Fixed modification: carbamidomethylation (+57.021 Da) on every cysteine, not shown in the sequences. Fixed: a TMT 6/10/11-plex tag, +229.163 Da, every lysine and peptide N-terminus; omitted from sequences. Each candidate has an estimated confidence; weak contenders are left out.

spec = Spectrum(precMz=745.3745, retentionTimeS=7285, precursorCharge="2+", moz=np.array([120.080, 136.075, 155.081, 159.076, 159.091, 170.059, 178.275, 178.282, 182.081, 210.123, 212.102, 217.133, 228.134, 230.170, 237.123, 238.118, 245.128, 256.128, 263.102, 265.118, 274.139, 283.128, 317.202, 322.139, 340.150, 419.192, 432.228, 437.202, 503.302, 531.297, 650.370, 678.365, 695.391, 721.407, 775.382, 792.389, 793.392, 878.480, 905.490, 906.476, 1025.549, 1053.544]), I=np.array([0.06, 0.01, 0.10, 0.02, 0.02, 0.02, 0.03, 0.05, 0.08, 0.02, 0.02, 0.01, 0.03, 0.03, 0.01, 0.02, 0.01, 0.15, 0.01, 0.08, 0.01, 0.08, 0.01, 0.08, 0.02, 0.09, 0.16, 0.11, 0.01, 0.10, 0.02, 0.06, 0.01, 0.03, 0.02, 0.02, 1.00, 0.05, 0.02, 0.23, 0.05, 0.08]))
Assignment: SDVFDIFPGTY (0.99)
Modified residues: only the fixed ones
Elemental formula: C68[13C]4H101N12[15N]O21
Calculated mass: 1488.7340 Da
Explained intensity: 91%
Peptide ends: one end was not made by the enzyme
Fragment matches: b5 (793.392); b6 (906.476); b2 (432.228); internal-PGT (256.128); y4 (437.202); internal-PG (155.081); b3 (531.297); y4-18 (419.192); y2 (283.128); y3-18 (322.139); y2-18 (265.118); b7 (1053.544); y1 (182.081); immonium F (120.080); b4 (678.365); a7 (1025.549); a6 (878.480); cleaved tag (230.170); internal-PGT-18 (238.118); internal-GT (159.076); a4 (650.370); b5-18 (775.382); y3 (340.150); a3 (503.302); immonium Y (136.075); internal-FD (263.102); b1 (317.202); internal-FP (245.128); internal-FP-28 (217.133)

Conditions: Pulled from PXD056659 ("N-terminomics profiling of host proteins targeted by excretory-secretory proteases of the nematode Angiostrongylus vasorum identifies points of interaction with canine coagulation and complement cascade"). Species in the dataset: Canis lupus familiaris and Angiostrongylus vasorum. Conditions of this sample: material: plasma (citrate); health: healthy; tmt channels: Angiostrongylus vasorum ESP-treated and PBS control, 5 dogs each; extract: post-polymer N-terminal peptides (TAILS). The enzyme used for digestion was trypsin. Acquisition: HCD on Orbitrap Fusion Lumos.